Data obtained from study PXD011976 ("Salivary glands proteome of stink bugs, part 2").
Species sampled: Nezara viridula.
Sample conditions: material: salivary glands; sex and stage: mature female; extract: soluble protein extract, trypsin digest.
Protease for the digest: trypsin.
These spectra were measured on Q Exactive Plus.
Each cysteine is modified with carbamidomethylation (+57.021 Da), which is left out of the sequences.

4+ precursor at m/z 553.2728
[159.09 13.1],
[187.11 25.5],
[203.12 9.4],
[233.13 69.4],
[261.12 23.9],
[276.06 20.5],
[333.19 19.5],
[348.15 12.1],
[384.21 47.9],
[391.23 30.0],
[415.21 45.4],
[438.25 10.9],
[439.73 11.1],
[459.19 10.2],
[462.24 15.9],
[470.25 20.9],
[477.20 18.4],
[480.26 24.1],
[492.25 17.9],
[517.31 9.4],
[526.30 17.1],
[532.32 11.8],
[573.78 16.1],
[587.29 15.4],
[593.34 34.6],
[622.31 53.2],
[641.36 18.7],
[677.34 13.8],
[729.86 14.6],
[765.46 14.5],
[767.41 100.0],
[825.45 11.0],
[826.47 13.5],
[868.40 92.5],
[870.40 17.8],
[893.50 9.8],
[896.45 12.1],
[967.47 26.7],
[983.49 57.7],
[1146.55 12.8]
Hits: {"KGFFICDVPYSEPSIHTGR": 0.99}
PTMs: only the fixed ones | Precursor mass error: -0.2 ppm | Bonds covered: 10 of 18 | Protein: Prolyl-tRNA synthetase (NEZAVI_LOCUS3256, A0A9P0H018) | Protein's organism: Nezara viridula | Order not shown by the fragments: K1-F3, C6-D7, P13-I15, H16-R19
Peak assignments:
233.13	internal PY-CO
261.12	internal PY
276.06	internal CD
333.19	b3+
348.15	internal PYS
384.21	y7++
415.21	y11+++
439.73	y8-H2O++
470.25	y4+
477.20	internal PYSE
480.26	b4+
492.25	y9++
573.78	y10++
593.34	b5+
622.31	y11++
767.41	y7+
868.40	b7+
896.45	y8+
967.47	b8+
983.49	y9+
1146.55	y10+